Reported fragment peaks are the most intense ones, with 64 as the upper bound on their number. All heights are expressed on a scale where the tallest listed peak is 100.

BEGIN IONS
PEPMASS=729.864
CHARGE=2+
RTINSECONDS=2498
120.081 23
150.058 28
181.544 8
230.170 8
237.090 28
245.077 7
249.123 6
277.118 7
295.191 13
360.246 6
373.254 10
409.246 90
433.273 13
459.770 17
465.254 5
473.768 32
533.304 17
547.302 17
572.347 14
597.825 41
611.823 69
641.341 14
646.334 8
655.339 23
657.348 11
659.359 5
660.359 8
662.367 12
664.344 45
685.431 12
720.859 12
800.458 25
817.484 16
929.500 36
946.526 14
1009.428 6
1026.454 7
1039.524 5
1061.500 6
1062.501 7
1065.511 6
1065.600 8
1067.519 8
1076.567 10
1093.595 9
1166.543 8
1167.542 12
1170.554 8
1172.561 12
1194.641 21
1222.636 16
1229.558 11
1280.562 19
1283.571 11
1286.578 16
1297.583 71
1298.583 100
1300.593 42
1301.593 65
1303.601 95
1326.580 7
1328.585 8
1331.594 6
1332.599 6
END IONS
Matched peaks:
y1	150.058
y2	237.090
y8	1026.454
b1	433.273
b4	817.484
b4²⁺	409.246
b5	946.526
b5²⁺	473.768
b6	1093.595
b6²⁺	547.302
b7	1222.636
b7²⁺	611.823
b8²⁺	655.339
y8-NH3	1009.428
b2-NH3	572.347
b3-NH3	685.431
b4-NH3	800.458
b5-NH3	929.500
b5-NH3²⁺	465.254
b6-NH3	1076.567
b8-H2O²⁺	646.334
a6	1065.600
a7	1194.641
precursor-H2O²⁺	720.859
imm F	120.081
Match: [+304.2071]-QRIDEFESM [secure, 98%]
Modifications: a TMTpro tag on the N-terminus; Calculated mass: 1457.7145 Da; Matched intensity: 41%; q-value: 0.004; Measured neutral mass: 1457.713 Da; Stretches of unproven order: R2-D4

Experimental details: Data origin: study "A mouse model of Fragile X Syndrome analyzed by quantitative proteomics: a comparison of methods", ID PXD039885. The sample was prepared from Mus musculus. Experimental condition: material: cerebellum; tmt mix: wild type and Fmr1 knockout. Enzyme: trypsin. MS2 spectra: HCD, acquired on Orbitrap Eclipse.